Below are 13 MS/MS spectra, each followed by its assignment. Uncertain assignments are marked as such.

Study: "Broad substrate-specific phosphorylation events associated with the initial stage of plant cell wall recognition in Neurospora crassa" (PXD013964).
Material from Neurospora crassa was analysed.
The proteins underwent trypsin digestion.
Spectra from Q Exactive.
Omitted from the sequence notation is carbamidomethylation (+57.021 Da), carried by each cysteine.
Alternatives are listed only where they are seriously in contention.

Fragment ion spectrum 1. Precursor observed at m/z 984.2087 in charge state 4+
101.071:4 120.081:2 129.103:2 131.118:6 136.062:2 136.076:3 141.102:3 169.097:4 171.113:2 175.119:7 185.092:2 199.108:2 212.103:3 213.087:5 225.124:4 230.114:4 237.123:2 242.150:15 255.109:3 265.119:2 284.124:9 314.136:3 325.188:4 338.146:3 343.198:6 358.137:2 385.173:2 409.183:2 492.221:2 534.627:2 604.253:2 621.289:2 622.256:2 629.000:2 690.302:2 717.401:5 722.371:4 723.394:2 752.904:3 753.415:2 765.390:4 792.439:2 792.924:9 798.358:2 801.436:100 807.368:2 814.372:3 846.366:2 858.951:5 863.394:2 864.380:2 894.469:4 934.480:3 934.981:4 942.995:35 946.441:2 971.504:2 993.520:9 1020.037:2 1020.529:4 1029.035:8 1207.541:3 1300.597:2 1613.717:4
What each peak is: 175.119 is y1, 722.371 is y6, 752.904 is y14++, 801.436 is y15++, 534.627 is y15+++, 858.951 is y16++, 894.469 is y17++, 942.995 is y18++, 629.000 is y18+++, 993.520 is y19++, 1029.035 is y20++, 242.150 is b2, 343.198 is b3, 621.289 is b5, 863.394 is b7, 792.924 is y15-NH3++, 934.480 is y18-NH3++, 1020.037 is y20-H2O++, 1020.529 is y20-NH3++, 225.124 is b2-NH3, 325.188 is b3-H2O, 846.366 is b7-NH3, 141.102 is internal-PA-CO, 169.097 is internal-PA, 171.113 is internal-TP-CO, 185.092 is internal-DP-CO, 199.108 is internal-TP, 212.103 is internal-QT-H2O, 213.087 is internal-DP, 230.114 is internal-QT, 237.123 is internal-TY-CO, 265.119 is internal-TY, 284.124 is internal-PAD, 358.137 is internal-DNQ, 385.173 is internal-TPAD, 101.071 is immonium Q, 136.076 is immonium Y, 934.981 is y18-NH3++ isotope
Possible peptides:
1. IQTYDNQTQS[+79.9663]GTSTSGQATPADPAGGQISLRPAQHNR (prob. 20%)
2. IQTYDNQTQSGTS[+79.9663]TSGQATPADPAGGQISLRPAQHNR (prob. 20%)
3. IQTYDNQTQSGTSTS[+79.9663]GQATPADPAGGQISLRPAQHNR (prob. 15%)
4. IQTYDNQTQSGTST[+79.9663]SGQATPADPAGGQISLRPAQHNR (prob. 10%)
The site of the modification is ambiguous.

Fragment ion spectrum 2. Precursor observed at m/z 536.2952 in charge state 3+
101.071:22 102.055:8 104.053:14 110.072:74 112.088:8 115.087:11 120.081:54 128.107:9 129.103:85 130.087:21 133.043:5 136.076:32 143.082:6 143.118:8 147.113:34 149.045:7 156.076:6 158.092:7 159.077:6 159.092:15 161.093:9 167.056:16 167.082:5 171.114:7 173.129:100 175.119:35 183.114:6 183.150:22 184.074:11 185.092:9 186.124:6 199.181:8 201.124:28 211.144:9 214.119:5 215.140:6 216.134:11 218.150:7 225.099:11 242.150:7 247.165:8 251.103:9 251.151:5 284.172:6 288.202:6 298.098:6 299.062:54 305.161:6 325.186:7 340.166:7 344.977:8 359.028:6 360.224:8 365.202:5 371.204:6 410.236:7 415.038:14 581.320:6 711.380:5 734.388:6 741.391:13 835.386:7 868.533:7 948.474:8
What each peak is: 147.113 is y1, 360.224 is y3, 868.533 is y9, 201.124 is b2, 129.103 is y1-H2O, 130.087 is y1-NH3, 183.114 is b2-H2O, 325.186 is b4-H2O, 173.129 is a2, 242.150 is internal-VAA, 110.072 is immonium H, 133.043 is immonium C(cam)
Possible peptides:
1. TVAAVCHGPAALVNVK (prob. 80%)

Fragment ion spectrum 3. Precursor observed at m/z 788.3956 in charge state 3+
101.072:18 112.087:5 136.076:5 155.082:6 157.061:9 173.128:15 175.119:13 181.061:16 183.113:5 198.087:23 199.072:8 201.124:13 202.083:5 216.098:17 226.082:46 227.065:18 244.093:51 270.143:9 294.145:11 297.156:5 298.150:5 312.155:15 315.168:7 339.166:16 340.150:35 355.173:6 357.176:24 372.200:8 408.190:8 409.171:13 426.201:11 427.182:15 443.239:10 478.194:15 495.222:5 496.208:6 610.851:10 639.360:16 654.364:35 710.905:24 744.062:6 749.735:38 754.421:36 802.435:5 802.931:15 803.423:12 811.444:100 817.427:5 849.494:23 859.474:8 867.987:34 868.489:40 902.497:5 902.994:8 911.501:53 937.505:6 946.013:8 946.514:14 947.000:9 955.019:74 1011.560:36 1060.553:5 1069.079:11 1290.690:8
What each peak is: 175.119 is y1, 803.423 is y15++, 1060.553 is y20++, 244.093 is b2, 357.176 is b3, 372.200 is y4-H3PO4, 443.239 is y5-H3PO4, 639.360 is y7-H3PO4, 849.494 is y9-H3PO4, 610.851 is y12-H3PO4++, 654.364 is y13-H3PO4++, 710.905 is y14-H3PO4++, 754.421 is y15-H3PO4++, 811.444 is y16-H3PO4++, 867.987 is y17-H3PO4++, 911.501 is y18-H3PO4++, 955.019 is y19-H3PO4++, 1011.560 is y20-H3PO4++, 1069.079 is y21-H3PO4++, 226.082 is b2-H2O, 227.065 is b2-NH3, 339.166 is b3-H2O, 340.150 is b3-NH3, 426.201 is b4-H2O, 427.182 is b4-NH3, 902.994 is b17-H2O++, 101.072 is a1, 216.098 is a2, 173.128 is internal-LS-CO, 183.113 is internal-LS-H2O, 201.124 is internal-LS, 202.083 is internal-NS, 297.156 is internal-SIN-H2O, 315.168 is internal-SIN, 112.087 is immonium R-NH3, 868.489 is y17-H3PO4++ isotope
Possible peptides:
1. QDLSSINSISSQRPLPVAGAS[+79.9663]R (prob. 99%)

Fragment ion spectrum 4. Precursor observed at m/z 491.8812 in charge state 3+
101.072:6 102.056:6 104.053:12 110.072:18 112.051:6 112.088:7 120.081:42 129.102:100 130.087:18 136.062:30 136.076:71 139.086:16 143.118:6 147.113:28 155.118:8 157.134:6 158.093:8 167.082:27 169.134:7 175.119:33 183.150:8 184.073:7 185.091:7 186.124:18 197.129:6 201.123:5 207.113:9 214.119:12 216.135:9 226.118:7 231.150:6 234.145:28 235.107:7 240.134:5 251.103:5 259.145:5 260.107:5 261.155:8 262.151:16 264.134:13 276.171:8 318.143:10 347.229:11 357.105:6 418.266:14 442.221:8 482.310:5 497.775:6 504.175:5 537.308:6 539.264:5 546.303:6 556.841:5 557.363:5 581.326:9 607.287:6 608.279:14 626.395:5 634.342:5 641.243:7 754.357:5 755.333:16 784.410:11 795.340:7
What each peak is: 147.113 is y1, 234.145 is y2, 347.229 is y3, 418.266 is y4, 581.326 is y5, 129.102 is y1-H2O, 130.087 is y1-NH3, 216.135 is y2-H2O, 201.123 is y4-NH3++, 120.081 is immonium F, 136.076 is immonium Y
Possible peptides:
1. KYFDS[+79.9663]GDYALSK (prob. 70%)
2. KY[+79.9663]FDSGDYALSK (prob. 15%)
The site of the modification is ambiguous.

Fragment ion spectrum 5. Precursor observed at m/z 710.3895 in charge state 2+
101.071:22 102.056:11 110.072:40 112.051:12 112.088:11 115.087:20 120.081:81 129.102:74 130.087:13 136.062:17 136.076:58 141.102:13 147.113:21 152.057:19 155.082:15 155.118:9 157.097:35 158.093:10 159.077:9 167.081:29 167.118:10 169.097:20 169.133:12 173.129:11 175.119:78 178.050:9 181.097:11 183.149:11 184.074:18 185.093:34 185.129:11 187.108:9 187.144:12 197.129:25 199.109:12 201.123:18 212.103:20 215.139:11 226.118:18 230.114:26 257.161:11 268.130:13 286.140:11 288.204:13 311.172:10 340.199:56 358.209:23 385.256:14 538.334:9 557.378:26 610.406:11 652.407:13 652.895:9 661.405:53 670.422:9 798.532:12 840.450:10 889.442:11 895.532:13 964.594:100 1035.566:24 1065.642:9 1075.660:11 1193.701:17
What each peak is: 175.119 is y1, 288.204 is y2, 557.378 is y5, 257.161 is b3, 358.209 is b4, 158.093 is y1-NH3, 964.594 is y9-H3PO4, 1065.642 is y10-H3PO4, 1193.701 is y12-H3PO4, 169.097 is b2-NH3, 340.199 is b4-H2O, 661.405 is prec-H3PO4++, 212.103 is internal-GAT-H2O, 230.114 is internal-GAT, 101.071 is immonium Q, 112.088 is immonium R-NH3
Possible peptides:
1. KGATPS[+79.9663]QIGVILR (prob. 98%)

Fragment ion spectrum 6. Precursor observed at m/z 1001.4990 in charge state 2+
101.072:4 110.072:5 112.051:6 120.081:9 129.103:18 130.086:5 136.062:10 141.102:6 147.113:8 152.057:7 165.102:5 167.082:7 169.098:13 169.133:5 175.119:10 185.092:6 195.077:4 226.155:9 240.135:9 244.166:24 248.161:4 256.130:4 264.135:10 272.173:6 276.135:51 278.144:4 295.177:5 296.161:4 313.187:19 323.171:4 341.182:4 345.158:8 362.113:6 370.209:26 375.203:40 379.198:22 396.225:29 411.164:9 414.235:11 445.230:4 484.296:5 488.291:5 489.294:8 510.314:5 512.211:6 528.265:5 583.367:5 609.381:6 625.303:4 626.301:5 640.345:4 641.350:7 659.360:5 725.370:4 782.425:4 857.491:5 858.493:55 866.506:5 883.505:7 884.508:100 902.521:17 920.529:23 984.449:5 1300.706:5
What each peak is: 147.113 is y1, 248.161 is y2, 1300.706 is y14, 169.098 is b2, 240.135 is b3, 341.182 is b4, 129.103 is y1-H2O, 130.086 is y1-NH3, 782.425 is y17-H3PO4++, 323.171 is b4-H2O, 141.102 is a2, 313.187 is a4
Possible peptides:
1. PAATPPS[+79.9663]PPLTGTGTGTGITK (prob. 60%)
2. PAATPPSPPLTGTGTGT[+79.9663]GITK (prob. 10%)
3. PAATPPSPPLT[+79.9663]GTGTGTGITK (prob. 5%)
4. PAATPPSPPLTGTGT[+79.9663]GTGITK (prob. 5%)
The site of the modification is ambiguous.

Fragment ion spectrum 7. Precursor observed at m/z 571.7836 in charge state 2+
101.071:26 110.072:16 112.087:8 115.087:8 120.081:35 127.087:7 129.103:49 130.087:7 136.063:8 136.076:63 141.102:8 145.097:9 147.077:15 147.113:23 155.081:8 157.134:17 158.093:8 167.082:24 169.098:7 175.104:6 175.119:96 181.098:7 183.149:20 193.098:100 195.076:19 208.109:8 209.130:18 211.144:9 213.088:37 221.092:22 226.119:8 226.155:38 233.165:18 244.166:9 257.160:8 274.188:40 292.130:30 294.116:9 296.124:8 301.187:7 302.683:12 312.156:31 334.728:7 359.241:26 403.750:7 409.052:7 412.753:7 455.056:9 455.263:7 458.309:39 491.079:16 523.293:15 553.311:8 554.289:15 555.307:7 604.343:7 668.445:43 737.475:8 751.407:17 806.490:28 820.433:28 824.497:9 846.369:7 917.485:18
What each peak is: 175.119 is y1, 359.241 is y3, 458.309 is y4, 668.445 is y6, 334.728 is y6++, 221.092 is b2, 158.093 is y1-NH3, 824.497 is y8-H3PO4, 412.753 is y8-H3PO4++, 193.098 is a2, 112.087 is immonium R-NH3, 136.076 is immonium Y
Possible peptides:
1. GYSS[+79.9663]PIVALR (prob. 90%)
2. GYS[+79.9663]SPIVALR (prob. 10%)
The site of the modification is ambiguous.

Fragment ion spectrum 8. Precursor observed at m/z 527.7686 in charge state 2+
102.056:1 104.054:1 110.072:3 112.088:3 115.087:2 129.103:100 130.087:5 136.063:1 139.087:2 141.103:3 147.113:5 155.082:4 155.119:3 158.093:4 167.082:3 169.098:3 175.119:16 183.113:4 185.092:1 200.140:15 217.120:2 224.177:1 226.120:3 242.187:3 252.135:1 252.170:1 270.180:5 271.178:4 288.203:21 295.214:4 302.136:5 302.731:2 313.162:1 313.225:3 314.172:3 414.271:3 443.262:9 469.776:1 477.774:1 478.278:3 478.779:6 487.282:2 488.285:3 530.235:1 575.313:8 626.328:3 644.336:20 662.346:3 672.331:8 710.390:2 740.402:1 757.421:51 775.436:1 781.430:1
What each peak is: 175.119 is y1, 288.203 is y2, 488.285 is y4, 575.313 is y5, 200.140 is b2, 313.225 is b3, 158.093 is y1-NH3, 271.178 is y2-NH3, 644.336 is y6-H3PO4, 757.421 is y7-H3PO4, 443.262 is y8-H3PO4++, 183.113 is b2-NH3, 295.214 is b3-H2O, 478.779 is prec-H3PO4++, 242.187 is internal-KL, 314.172 is internal-AEL, 102.056 is immonium E, 112.088 is immonium R-NH3
Possible peptides:
1. AKLS[+79.9663]SAELR (prob. 98%)

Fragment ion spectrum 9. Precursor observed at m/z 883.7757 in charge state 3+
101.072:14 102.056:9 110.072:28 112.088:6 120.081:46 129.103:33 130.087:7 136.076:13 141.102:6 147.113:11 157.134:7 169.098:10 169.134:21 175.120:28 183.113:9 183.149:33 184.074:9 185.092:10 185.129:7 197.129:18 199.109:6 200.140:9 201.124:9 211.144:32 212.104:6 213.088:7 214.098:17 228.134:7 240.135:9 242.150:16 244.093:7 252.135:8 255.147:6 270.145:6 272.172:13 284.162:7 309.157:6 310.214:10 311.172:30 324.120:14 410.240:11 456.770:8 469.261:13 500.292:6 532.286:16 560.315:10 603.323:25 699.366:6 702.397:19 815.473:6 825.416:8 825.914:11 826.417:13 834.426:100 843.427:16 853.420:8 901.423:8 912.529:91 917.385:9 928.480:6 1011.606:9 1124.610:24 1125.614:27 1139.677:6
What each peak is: 175.120 is y1, 532.286 is y5, 603.323 is y6, 702.397 is y7, 815.473 is y8, 912.529 is y9, 456.770 is y9++, 1011.606 is y10, 917.385 is b8, 284.162 is b3-H2O, 228.134 is internal-VAG, 310.214 is internal-VPL, 101.072 is immonium Q, 102.056 is immonium E, 112.088 is immonium R-NH3
Possible peptides:
1. TSIQDQDELSS[+79.9663]LLQVPLVAGSVNR (prob. 45%)
2. TSIQDQDELS[+79.9663]SLLQVPLVAGSVNR (prob. 40%)
The site of the modification is ambiguous.

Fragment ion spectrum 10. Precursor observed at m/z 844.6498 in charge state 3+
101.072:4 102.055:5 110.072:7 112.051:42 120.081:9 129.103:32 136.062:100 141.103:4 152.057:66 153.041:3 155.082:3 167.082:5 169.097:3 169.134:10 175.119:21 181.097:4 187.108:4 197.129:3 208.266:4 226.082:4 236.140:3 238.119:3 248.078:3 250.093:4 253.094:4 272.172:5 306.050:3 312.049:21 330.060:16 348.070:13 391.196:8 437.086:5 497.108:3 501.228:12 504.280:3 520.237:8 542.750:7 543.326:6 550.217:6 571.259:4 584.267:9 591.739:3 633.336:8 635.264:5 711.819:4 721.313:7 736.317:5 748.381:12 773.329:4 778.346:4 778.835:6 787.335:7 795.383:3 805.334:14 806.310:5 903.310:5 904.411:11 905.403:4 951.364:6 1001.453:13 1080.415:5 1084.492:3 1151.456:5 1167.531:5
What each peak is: 175.119 is y1, 520.237 is y4, 635.264 is y5, 736.317 is y6, 903.310 is y7, 550.217 is y9++, 391.196 is b3, 721.313 is b6, 951.364 is b8, 1080.415 is b9, 1151.456 is b10, 805.334 is y7-H3PO4, 904.411 is y8-H3PO4, 1001.453 is y9-H3PO4, 501.228 is y9-H3PO4++, 591.739 is y10-H3PO4++, 806.310 is b14-H2O++, 101.072 is immonium Q, 102.055 is immonium E, 120.081 is immonium F
Possible peptides:
1. KFDSQDDDEATT[+79.9663]PVS[+79.9663]TDETDR (prob. 85%)
2. KFDSQDDDEAT[+79.9663]TPVS[+79.9663]TDETDR (prob. 5%)
The site of the modification is ambiguous.

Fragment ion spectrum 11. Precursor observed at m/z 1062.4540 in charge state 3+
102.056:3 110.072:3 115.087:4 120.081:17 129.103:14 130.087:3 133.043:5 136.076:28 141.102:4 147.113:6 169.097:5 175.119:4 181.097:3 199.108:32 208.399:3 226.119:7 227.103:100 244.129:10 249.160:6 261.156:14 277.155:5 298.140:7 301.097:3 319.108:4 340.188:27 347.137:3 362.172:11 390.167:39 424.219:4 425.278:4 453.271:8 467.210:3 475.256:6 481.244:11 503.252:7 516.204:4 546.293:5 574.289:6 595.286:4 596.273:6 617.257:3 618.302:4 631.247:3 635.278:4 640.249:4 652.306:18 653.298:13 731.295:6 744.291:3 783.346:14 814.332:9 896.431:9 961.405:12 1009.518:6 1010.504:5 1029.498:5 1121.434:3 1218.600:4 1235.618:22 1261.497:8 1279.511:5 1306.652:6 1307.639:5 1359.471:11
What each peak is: 147.113 is y1, 261.156 is y2, 424.219 is y3, 481.244 is y4, 595.286 is y5, 298.140 is y5++, 652.306 is y6, 783.346 is y7, 896.431 is y8, 1009.518 is y9, 1235.618 is y11, 618.302 is y11++, 1306.652 is y12, 516.204 is b4, 617.257 is b5, 731.295 is b6, 129.103 is y1-H2O, 130.087 is y1-NH3, 244.129 is y2-NH3, 635.278 is y6-NH3, 1218.600 is y11-NH3, 814.332 is b7-H3PO4, 961.405 is b8-H3PO4, 1121.434 is b9-H3PO4, 1279.511 is b11-H3PO4, 1359.471 is b11-H2O, 640.249 is b11-H3PO4++, 301.097 is internal-CGT-H2O, 319.108 is internal-CGT, 340.188 is internal-PEL, 390.167 is internal-PEY, 453.271 is internal-PELL, 503.252 is internal-PEYL, 574.289 is internal-PEYLA, 102.056 is immonium E, 120.081 is immonium F, 133.043 is immonium C(cam), 136.076 is immonium Y
Possible peptides:
1. DEDRTNT[+79.9663]FCGTPEYLAPELLMGNGYNK (prob. 90%)
2. DEDRTNTFCGT[+79.9663]PEYLAPELLMGNGYNK (prob. 5%)
The site of the modification is ambiguous.

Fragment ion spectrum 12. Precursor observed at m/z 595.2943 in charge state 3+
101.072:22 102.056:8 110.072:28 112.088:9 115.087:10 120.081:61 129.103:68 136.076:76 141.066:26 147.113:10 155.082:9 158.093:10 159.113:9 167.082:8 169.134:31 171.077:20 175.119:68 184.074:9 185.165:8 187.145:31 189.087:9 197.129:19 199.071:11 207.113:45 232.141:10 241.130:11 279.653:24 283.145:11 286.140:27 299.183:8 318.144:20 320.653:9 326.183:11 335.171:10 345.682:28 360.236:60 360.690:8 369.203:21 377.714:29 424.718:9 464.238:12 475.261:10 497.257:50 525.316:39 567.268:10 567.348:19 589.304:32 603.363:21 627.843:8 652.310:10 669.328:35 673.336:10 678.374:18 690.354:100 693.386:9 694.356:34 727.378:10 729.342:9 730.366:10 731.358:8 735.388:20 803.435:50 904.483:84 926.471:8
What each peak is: 175.119 is y1, 232.141 is y2, 360.236 is y3, 475.261 is y4, 589.304 is y5, 690.354 is y6, 345.682 is y6++, 803.435 is y7, 904.483 is y8, 158.093 is y1-NH3, 673.336 is y6-NH3, 141.066 is b2-H3PO4, 326.183 is b4-H3PO4, 669.328 is b7-H3PO4, 335.171 is b7-H3PO4++, 101.072 is immonium Q, 112.088 is immonium R-NH3
Possible peptides:
1. GT[+79.9663]GKTNQITITNDKGR (prob. 80%)
2. GTGKT[+79.9663]NQITITNDKGR (prob. 20%)
The site of the modification is ambiguous.

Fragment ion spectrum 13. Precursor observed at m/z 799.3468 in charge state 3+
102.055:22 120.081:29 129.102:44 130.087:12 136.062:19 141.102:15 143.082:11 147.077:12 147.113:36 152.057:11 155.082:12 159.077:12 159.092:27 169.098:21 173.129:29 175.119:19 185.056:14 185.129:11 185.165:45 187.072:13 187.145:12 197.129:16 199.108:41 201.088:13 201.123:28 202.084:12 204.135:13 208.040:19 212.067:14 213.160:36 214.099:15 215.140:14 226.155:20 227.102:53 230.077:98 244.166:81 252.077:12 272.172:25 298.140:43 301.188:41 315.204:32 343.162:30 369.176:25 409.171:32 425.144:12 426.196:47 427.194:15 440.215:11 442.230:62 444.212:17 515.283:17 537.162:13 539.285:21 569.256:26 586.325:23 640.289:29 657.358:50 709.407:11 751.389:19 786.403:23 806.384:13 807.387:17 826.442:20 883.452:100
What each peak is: 147.113 is y1, 244.166 is y2, 315.204 is y3, 515.283 is y5, 586.325 is y6, 657.358 is y7, 786.403 is y8, 883.452 is y9, 442.230 is y9++, 230.077 is b2, 343.162 is b3, 444.212 is b4, 129.102 is y1-H2O, 130.087 is y1-NH3, 226.155 is y2-H2O, 212.067 is b2-H2O, 426.196 is b4-H2O, 539.285 is b5-H2O, 202.084 is a2, 141.102 is internal-AP-CO, 143.082 is internal-AA, 159.077 is internal-GE-CO, 169.098 is internal-AP, 187.072 is internal-GE, 187.145 is internal-LT-CO, 197.129 is internal-LT-H2O, 199.108 is internal-EP-CO, 201.088 is internal-EA, 215.140 is internal-LT, 227.102 is internal-EP, 298.140 is internal-PEA, 369.176 is internal-PEAA, 440.215 is internal-PEAAA, 569.256 is internal-PEAAAE, 102.055 is immonium E, 159.092 is immonium W
Possible peptides:
1. DNLTLWTS[+79.9663]SDNGEPEAAAEAPK (prob. 35%)
2. DNLTLWTSS[+79.9663]DNGEPEAAAEAPK (prob. 35%)
3. DNLTLWT[+79.9663]SSDNGEPEAAAEAPK (prob. 25%)
The site of the modification is ambiguous.